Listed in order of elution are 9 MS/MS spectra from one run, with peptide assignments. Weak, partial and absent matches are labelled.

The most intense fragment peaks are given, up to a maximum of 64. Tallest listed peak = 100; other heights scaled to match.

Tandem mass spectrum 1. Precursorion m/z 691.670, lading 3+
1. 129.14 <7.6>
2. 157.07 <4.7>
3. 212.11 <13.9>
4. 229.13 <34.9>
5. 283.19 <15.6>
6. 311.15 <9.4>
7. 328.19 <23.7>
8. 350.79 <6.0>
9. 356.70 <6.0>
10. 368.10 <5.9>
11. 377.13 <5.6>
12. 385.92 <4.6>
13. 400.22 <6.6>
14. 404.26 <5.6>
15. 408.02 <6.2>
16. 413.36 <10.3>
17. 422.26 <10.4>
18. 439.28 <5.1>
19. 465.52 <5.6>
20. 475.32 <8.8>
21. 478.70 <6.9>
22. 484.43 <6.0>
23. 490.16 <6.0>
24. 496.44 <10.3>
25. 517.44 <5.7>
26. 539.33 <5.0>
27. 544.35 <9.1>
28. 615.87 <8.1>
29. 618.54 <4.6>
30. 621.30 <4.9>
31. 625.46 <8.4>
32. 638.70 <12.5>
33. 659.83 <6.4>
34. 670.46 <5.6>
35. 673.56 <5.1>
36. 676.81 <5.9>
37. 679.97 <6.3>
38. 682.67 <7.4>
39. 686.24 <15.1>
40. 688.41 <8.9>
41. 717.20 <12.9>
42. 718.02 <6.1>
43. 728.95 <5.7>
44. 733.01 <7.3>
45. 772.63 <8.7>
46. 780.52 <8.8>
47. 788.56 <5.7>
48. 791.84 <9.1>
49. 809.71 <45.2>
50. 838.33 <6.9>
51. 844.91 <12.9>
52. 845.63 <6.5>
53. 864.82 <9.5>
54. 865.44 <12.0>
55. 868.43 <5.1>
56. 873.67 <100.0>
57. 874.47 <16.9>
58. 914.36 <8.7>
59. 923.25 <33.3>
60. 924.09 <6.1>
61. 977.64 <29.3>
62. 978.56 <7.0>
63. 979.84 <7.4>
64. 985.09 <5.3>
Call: NNVGAGQGVGNKPGSDQTSSAK (99%)
Chemical formula: C82H137N29O34
Theoretical neutral mass: 2071.9883 Da
Explained intensity: 55%
Protein: Exopolysaccharide production protein YjbE (BK022_15175, A0A1S1P7Y3)
Residues: 72-93
Species: Methylorubrum extorquens
Termini: one end was not made by the enzyme
Order not shown by the fragments: G6-Q7, G10-K12, P13-D16, Q17-K22
Peak annotations: 621.30 y6, 977.64 y10, 638.70 y13++ +GNK, 688.41 y14++ +V, 717.20 y15++ +G, 809.71 y17++ +GQ, 844.91 y18++ +A, 873.67 y19++ +G, 923.25 y20++ +V, 615.87 y20+++, 229.13 b2 +NN, 328.19 b3 +V, 129.14 y1-H2O, 475.32 y5-H2O, 544.35 y11-H2O++, 212.11 b2-NH3, 439.28 b5-NH3, 311.15 b3-NH3 or y6++, 780.52 b9-NH3 or y16++, 978.56 y10 M+1

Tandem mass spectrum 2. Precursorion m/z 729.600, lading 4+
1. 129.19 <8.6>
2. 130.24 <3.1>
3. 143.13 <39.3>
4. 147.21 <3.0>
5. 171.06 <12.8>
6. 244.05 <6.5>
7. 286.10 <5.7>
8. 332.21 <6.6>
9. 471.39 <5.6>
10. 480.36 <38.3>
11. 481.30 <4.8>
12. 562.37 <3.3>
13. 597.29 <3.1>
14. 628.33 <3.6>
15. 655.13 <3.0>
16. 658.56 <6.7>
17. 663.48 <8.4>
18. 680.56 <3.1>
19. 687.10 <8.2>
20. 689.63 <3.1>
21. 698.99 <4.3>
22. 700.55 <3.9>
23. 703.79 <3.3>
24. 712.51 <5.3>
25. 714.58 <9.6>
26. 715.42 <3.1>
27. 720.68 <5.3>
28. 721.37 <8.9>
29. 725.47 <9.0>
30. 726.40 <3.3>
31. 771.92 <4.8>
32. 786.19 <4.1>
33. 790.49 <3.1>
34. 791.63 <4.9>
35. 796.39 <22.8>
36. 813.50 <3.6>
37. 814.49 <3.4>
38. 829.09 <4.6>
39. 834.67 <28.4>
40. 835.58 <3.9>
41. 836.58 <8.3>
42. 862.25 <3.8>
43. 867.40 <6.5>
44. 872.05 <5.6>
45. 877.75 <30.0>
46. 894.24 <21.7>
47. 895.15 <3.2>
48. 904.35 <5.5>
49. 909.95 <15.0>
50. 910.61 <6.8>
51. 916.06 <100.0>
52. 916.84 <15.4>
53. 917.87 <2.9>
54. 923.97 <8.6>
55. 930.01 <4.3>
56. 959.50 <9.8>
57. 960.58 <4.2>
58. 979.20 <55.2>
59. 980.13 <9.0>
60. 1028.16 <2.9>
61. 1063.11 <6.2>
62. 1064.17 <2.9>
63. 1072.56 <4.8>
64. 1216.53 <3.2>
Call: GIDEN[+0.9840]GRPIYDDANRPGDPAKSEDGKK (60%) or GIDENGRPIYDDAN[+0.9840]RPGDPAKSEDGKK (20%)
These differ only in where the modification sits.
Peak annotations, assuming the first: 147.21 y1 +K, 663.48 y6, 959.50 y9 +PAK, 480.36 y9++, 796.39 y22+++, 877.75 y24+++ +EN[+0.9840], 916.06 y25+++ +D, 171.06 b2 +GI, 286.10 b3 +D, 979.20 b18++, 1063.11 b20++ +PA, 923.97 b26+++, 129.19 y1-H2O, 909.95 y25-H2O+++, 143.13 a2, 834.67 y23+++ or y16-NH3++, 960.58 y9 M+1

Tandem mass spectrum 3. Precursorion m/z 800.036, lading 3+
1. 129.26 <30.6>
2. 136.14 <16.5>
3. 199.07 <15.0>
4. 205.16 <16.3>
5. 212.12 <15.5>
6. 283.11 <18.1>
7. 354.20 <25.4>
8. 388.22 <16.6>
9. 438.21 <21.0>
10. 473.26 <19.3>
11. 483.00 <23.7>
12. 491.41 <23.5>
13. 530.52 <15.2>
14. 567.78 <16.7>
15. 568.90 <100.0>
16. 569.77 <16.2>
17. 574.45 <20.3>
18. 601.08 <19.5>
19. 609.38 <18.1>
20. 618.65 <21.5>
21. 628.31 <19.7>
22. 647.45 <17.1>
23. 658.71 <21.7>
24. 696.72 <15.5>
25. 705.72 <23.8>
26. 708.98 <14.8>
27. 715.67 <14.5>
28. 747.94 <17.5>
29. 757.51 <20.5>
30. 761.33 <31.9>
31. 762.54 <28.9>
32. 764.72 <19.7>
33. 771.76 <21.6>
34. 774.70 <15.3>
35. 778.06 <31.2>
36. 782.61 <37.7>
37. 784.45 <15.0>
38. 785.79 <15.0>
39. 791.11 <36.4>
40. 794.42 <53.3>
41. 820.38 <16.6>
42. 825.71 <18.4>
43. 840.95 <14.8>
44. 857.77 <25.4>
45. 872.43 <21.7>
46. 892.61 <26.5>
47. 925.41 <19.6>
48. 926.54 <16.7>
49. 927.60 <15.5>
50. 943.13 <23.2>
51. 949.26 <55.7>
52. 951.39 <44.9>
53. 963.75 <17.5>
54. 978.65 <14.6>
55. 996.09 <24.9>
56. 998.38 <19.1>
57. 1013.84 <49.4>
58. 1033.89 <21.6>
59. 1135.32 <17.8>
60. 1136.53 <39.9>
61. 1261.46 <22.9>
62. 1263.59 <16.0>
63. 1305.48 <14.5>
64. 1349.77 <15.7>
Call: EGNAELNDRYVPNYGMTSGGPR with an M+1 precursor (99%)
Chemical formula: C100H153N31O36S
Theoretical neutral mass: 2396.0815 Da
Explained intensity: 31%
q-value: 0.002
Order not shown by the fragments: E1-A4, N7-D8, R9-Y10, P12-N13, Y14-M16, S18-R22
Peak annotations: 473.26 y5, 574.45 y6 +T, 925.41 y9 +YGM, 1136.53 y11 +PN, 568.90 y11++, 618.65 y12++ +V, 778.06 y14++ +RY, 892.61 y16++ +ND, 949.26 y17++ +L, 1013.84 y18++ +E, 1261.46 b11, 283.11 b3-H2O, 354.20 b4-H2O, 136.14 imm(Y)

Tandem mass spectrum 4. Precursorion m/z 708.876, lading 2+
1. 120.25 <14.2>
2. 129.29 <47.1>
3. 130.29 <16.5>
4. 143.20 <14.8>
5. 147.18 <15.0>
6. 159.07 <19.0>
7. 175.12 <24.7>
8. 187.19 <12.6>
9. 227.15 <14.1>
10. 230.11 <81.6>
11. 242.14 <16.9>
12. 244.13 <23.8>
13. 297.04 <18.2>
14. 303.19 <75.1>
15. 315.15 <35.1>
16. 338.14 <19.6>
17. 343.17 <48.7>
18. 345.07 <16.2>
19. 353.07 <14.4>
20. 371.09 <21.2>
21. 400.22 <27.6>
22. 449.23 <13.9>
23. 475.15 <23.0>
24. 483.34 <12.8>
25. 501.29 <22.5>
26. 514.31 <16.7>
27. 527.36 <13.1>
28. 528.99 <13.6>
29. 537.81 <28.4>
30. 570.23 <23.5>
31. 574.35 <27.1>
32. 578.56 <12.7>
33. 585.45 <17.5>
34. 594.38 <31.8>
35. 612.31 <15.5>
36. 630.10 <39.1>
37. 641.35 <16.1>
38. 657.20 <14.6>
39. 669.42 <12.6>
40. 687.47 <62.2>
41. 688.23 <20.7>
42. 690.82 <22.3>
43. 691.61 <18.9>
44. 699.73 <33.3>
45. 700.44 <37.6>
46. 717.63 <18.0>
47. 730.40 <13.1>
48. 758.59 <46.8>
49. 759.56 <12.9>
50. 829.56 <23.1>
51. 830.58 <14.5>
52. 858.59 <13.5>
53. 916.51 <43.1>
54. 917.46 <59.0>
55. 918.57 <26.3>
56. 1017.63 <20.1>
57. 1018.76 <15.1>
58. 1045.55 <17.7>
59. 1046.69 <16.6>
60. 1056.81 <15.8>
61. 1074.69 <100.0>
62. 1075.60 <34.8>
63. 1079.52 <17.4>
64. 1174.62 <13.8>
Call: [+43.0058]-DAIGTSAALVGDKR (90%)
Chemical formula: C58H101N19O22
Theoretical neutral mass: 1415.7369 Da
Explained intensity: 59%
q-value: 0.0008
Protein: Delta-aminolevulinic acid dehydratase (hemB, A0AAX3WFN2)
Residues: 230-243
Species: Methylorubrum extorquens
Order not shown by the fragments: G11-D12
Peak annotations: 175.12 y1 +R, 303.19 y2 +K, 475.15 y4 +GD, 574.35 y5 +V, 687.47 y6 +L, 758.59 y7 +A, 829.56 y8 +A, 916.51 y9 +S, 1017.63 y10 +T, 1074.69 y11 +G, 537.81 y11++, 594.38 y12++ +I, 630.10 y13++ +A, 159.07 b1 +[+43.0058]-D, 230.11 b2 +A, 343.17 b3 +I, 400.22 b4 +G, 501.29 b5 +T, 730.40 b8 +SAA, 669.42 y6-H2O, 483.34 b5-H2O, 570.23 b6-H2O, 641.35 b7-H2O, 315.15 a3, 699.73 p-H2O++, 759.56 y7 M+1, 830.58 y8 M+1, 1018.76 y10 M+1, 1075.60 y11 M+1

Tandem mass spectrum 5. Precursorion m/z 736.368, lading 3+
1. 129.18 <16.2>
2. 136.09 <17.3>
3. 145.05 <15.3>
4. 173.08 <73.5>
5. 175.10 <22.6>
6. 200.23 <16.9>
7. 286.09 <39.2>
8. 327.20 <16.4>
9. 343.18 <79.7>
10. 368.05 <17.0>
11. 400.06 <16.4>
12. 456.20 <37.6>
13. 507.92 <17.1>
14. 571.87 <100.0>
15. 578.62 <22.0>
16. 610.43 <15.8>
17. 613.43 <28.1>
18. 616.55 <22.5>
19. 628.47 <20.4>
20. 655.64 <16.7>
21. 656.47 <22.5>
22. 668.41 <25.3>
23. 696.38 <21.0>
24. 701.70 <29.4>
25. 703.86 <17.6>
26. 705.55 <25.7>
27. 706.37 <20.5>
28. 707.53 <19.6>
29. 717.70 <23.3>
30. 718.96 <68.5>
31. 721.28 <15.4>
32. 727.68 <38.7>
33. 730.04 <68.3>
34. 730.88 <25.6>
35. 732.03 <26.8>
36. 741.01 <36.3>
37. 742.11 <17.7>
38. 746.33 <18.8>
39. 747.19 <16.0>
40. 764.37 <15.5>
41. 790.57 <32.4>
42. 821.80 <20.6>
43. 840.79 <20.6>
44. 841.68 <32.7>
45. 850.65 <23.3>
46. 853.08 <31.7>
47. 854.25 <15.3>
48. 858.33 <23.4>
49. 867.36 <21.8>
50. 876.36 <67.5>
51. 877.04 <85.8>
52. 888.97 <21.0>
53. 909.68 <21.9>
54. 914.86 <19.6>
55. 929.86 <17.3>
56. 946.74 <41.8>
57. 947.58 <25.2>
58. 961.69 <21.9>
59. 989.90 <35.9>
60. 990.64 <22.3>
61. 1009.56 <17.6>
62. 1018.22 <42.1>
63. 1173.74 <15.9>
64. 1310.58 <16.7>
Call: [+43.0058]-ELGIATVAVHSTADADAMHVR (90%)
Chemical formula: C92H151N29O32S
Theoretical neutral mass: 2206.0801 Da
Explained intensity: 34%
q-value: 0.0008
Protein: Biotin carboxylase (accC, A0A1S1P342)
Residues: 23-43
Species: Methylorubrum extorquens
Order not shown by the fragments: S11-D16, A17-V20
Peak annotations: 175.10 y1 +R, 613.43 y5, 1173.74 y11, 1310.58 y12 +H, 655.64 y12++, 705.55 y13++ +V, 741.01 y14++ +A, 790.57 y15++ +V, 840.79 y16++ +T, 876.36 y17++ +A, 961.69 y19++ +GI, 1018.22 y20++ +L, 173.08 b1 +[+43.0058]-E, 286.09 b2 +L, 343.18 b3 +G, 456.20 b4 +I, 628.47 b6 +AT, 610.43 b6-H2O, 145.05 a1

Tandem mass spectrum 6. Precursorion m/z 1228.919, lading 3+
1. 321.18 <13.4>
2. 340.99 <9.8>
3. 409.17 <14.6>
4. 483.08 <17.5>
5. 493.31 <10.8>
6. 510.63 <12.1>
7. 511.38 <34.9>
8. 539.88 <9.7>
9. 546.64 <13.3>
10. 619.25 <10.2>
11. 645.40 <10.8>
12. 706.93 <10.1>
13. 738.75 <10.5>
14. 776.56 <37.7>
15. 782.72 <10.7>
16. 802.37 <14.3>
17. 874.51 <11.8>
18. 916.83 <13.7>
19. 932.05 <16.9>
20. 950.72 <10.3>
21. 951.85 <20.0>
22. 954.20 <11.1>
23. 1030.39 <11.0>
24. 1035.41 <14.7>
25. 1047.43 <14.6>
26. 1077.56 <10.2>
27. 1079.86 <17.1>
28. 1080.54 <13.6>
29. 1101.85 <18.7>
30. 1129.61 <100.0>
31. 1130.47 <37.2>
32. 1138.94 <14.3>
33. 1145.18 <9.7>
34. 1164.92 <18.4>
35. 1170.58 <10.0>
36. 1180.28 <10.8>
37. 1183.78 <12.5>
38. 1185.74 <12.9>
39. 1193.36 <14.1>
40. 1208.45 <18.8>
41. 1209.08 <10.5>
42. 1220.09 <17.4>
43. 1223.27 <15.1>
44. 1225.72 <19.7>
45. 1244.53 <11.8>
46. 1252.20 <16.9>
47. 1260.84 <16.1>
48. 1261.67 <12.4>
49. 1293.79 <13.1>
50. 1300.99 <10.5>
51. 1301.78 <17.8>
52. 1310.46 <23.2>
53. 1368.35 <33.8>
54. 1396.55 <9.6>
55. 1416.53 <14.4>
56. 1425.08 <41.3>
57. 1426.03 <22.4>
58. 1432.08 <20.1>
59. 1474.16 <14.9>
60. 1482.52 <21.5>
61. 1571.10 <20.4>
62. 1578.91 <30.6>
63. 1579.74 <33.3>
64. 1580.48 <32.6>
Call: GGINGEPIVLDVQDDSC[+57.0215]DSNQAVAVANHYVNTGVR with an M+1 precursor (45%)
Peak annotations: 645.40 y6, 1138.94 y21++, 1260.84 y23++ +QD, 1310.46 y24++ +V, 1474.16 y27++ +VLD, 1578.91 y29++ +PI, 950.72 b10, 1183.78 b23-H2O++

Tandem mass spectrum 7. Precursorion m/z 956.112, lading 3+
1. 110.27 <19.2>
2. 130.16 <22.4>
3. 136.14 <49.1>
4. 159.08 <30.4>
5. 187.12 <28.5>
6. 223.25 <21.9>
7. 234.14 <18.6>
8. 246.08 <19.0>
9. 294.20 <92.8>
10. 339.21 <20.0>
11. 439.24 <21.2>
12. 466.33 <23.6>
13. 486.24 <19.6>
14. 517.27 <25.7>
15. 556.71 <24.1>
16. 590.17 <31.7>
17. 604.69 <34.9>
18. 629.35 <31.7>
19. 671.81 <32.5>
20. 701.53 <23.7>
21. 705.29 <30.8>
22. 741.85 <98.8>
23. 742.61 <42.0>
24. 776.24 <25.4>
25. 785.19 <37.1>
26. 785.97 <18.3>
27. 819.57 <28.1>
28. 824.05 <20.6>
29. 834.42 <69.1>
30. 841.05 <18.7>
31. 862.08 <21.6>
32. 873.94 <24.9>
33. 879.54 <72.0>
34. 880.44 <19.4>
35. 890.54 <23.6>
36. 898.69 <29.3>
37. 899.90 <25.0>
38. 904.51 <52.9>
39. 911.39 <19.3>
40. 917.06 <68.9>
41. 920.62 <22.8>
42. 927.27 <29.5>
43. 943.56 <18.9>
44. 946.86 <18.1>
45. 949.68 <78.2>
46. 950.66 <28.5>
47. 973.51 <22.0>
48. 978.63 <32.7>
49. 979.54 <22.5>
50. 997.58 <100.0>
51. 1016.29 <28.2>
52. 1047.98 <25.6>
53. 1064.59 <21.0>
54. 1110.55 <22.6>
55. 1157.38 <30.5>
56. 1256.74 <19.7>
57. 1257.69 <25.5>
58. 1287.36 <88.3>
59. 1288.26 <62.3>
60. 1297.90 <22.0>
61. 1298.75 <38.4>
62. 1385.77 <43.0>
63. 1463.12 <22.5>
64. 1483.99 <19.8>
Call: [+43.0058]-IHPEQGEYWDSPSSTMVHLYGYVK (75%)
Peak annotations: 246.08 y2 +VK, 466.33 y4 +GY, 629.35 y5 +Y, 879.54 y7 +HL, 978.63 y8 +V, 1297.90 y11 +STM, 785.19 y14++ +SPS, 1287.36 y22++, 904.51 y23+++ +H, 294.20 b2 +[+43.0058]-IH, 705.29 b6, 834.42 b7 +E, 997.58 b8 +Y, 1298.75 b10 +WD, 1385.77 b11 +S, 130.16 y1-NH3, 741.85 b12++ or y13++, 110.27 imm(H), 136.14 imm(Y), 159.08 imm(W), 880.44 y7 M+1

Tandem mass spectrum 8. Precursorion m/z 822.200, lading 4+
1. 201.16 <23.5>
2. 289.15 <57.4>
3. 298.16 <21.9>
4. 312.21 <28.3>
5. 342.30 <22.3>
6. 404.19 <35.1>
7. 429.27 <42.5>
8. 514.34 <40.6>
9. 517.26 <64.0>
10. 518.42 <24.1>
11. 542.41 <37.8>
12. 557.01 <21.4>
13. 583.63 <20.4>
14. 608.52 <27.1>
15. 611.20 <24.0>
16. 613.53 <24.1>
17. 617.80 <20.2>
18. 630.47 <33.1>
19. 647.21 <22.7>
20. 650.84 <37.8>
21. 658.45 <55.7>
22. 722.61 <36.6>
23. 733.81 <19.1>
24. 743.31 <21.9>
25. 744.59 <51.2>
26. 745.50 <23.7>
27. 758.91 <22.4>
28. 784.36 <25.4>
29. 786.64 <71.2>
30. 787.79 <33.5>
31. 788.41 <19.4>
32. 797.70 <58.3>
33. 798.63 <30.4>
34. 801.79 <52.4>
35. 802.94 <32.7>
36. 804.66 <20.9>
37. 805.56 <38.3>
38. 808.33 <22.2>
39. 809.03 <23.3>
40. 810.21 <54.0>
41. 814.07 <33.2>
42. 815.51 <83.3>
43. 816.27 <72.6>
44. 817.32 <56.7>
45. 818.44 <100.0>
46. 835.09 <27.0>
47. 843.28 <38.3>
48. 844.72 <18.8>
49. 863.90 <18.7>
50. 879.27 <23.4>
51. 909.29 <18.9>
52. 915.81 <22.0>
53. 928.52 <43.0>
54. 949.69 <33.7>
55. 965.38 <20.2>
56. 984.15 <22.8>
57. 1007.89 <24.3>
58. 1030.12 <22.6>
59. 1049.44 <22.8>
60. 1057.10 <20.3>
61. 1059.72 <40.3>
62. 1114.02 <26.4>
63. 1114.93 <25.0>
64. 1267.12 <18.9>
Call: VESLLPITNPTVHQQVLDQIMLANLLDNR with an M+1 precursor (99%)
Chemical formula: C144H242N40O45S
Theoretical neutral mass: 3283.7598 Da
Explained intensity: 34%
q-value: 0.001
Protein: Polyphosphate kinase (ppk, A0A1S1P539)
Residues: 703-731
Species: Methylorubrum extorquens
Order not shown by the fragments: V1-L4, P6-I7, T8-V16, L17-D18, N28-R29
Peak annotations: 289.15 y2 +NR, 404.19 y3 +D, 517.26 y4 +L, 630.47 y5 +L, 744.59 y6 +N, 815.51 y7 +A, 928.52 y8 +L, 1059.72 y9 +M, 650.84 y11++ +QI, 1267.12 y22++, 429.27 b4, 542.41 b5 +L, 879.27 b16++, 1057.10 b19++ +LDQ, 1114.02 b20++ +I, 298.16 b3-H2O, 984.15 b18-H2O++, 201.16 a2, 518.42 y4 M+1, 745.50 y6 M+1

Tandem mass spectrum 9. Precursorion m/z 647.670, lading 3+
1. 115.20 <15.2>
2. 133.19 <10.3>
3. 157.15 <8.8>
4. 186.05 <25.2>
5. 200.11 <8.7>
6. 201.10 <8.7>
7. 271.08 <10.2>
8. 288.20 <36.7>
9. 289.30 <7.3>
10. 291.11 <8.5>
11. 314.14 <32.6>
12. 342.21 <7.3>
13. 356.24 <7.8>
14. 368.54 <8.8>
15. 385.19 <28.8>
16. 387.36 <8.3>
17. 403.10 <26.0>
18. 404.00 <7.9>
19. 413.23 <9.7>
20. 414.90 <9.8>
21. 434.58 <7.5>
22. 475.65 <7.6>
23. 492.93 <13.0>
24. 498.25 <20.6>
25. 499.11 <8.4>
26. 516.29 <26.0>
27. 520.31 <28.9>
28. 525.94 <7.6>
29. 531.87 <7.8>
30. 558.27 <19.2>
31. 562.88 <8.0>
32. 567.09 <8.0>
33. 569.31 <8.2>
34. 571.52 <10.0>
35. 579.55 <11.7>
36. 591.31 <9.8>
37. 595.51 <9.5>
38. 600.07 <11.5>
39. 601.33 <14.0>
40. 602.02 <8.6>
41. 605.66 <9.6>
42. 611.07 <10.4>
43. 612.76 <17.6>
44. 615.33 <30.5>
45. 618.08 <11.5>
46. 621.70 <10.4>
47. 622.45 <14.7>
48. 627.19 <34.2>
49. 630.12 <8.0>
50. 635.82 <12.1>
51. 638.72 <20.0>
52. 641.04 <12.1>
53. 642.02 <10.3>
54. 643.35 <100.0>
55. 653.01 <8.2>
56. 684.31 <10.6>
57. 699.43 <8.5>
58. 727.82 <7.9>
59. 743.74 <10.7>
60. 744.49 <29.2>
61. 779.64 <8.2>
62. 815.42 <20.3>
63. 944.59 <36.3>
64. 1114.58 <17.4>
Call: [+43.0058]-AAQALAEEGIEAEVIDLR (90%)
Chemical formula: C82H137N23O31
Theoretical neutral mass: 1939.9851 Da
Explained intensity: 42%
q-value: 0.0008
Order not shown by the fragments: A1-A2, G9-I10, L17-R18
Peak annotations: 288.20 y2 +LR, 403.10 y3 +D, 516.29 y4 +I, 615.33 y5 +V, 744.49 y6 +E, 815.42 y7 +A, 944.59 y8 +E, 1114.58 y10 +GI, 558.27 y10++, 622.45 y11++ +E, 186.05 b2 +[+43.0058]-AA, 314.14 b3 +Q, 385.19 b4 +A, 498.25 b5 +L, 569.31 b6 +A, 520.31 y9-H2O++, 404.00 y3 M+1, 499.11 b5 M+1

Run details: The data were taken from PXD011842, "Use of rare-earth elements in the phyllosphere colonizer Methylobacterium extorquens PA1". In terms of species, the sample is from Methylorubrum extorquens PA1. Recorded for this sample: strain: PA1; material: bacterial cells; setting: in planta (Arabidopsis thaliana phyllosphere). Digestion of the proteins employed trypsin. The fragmentation method was HCD, and the measurements were made on Orbitrap Fusion. Fragment tolerance: 0.5 m/z.